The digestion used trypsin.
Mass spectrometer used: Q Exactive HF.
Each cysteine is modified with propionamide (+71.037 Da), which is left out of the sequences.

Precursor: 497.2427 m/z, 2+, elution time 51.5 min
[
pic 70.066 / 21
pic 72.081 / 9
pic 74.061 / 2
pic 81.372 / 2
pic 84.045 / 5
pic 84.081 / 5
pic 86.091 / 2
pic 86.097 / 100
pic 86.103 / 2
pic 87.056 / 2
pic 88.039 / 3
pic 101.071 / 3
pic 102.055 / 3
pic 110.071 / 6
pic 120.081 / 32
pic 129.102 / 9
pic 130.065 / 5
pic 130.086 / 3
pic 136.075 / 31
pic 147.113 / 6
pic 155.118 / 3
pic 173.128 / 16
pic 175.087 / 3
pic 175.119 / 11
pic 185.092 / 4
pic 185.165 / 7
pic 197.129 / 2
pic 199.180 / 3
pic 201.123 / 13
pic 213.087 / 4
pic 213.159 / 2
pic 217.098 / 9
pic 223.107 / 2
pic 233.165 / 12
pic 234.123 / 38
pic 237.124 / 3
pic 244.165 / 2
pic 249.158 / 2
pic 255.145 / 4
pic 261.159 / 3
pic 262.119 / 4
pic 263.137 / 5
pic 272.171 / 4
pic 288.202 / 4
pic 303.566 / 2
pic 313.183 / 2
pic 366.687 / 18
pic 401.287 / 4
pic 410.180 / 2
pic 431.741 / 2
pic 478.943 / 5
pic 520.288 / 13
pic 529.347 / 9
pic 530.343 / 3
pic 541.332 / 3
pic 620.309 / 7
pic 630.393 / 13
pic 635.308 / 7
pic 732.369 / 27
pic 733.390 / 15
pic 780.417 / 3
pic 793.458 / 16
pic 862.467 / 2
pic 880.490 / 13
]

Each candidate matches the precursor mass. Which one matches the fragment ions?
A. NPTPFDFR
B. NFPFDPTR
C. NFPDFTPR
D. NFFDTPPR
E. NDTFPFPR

C

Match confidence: confident, 98%
Explained peaks: 70.066 immonium P; 74.061 immonium T; 87.056 a1; 88.039 immonium D; 120.081 immonium F; 175.119 y1; 234.123 a2; 255.145 y2-17; 262.119 b2; 272.171 y2; 366.687 y6^2; 520.288 y4; 635.308 y5; 732.369 y6
Likely also present: LSYTQLLR (2+, m/z 497.29): 201.123 b2; 288.202 y2; 401.287 y3; 529.347 y4; 630.393 y5; 793.458 y6; 880.490 y7